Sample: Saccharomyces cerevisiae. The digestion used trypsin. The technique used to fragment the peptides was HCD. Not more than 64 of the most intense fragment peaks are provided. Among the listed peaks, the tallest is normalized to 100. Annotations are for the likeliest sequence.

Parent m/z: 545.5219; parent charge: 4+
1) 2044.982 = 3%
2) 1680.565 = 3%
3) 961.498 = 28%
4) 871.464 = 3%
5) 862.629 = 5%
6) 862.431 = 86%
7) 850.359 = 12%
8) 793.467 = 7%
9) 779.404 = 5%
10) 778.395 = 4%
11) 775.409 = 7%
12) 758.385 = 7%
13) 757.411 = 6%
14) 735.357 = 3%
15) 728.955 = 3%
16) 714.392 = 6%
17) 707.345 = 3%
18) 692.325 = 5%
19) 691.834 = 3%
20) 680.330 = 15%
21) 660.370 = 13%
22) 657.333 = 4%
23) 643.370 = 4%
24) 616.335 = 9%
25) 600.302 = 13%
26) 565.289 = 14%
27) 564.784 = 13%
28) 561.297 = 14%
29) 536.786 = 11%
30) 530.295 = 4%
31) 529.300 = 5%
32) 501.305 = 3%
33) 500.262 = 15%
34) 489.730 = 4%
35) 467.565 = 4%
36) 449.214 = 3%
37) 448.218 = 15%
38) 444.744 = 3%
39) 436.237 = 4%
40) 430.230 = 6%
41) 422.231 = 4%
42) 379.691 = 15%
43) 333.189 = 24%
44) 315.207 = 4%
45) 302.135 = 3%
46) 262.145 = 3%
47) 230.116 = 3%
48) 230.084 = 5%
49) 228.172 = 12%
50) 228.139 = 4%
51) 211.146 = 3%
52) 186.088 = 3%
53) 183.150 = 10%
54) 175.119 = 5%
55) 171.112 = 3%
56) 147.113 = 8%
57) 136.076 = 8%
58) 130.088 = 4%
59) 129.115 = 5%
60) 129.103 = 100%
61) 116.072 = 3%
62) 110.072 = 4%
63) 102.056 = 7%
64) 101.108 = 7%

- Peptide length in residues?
  A total of 19 residues.

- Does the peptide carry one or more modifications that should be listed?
  Yes, modified as follows: oxidation on M15.

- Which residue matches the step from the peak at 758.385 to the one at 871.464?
  The spacing of 113.079 matches leucine or isoleucine (L/I), whose residue mass is 113.084.

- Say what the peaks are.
  immonium K (101.108), immonium E (102.056), immonium H (110.072), y1-H2O (129.103), immonium R (129.115), y1-NH3 (130.088), y1 (147.113), b6++ (379.691), b7++ (436.237), b12+++ (467.565), b8++ (500.262), y5-CH4SO (501.305), b9++ (564.784), b9++ isotope (565.289), b10++ (600.302), y6-CH4SO (616.335), b11++ (657.333), y6 (680.330), b12-H2O++ (691.834), b12-NH3++ (692.325), b6 (758.385), y7 (779.404), b7 (871.464)

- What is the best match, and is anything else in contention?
  HRTPHEIQEANSVDM[Oxidation]SALK
Conf.: near certain

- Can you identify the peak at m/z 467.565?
  Peak at m/z 467.565, assigned b12+++: the first 12 residues (HRTPHEIQEANS), charge 3+.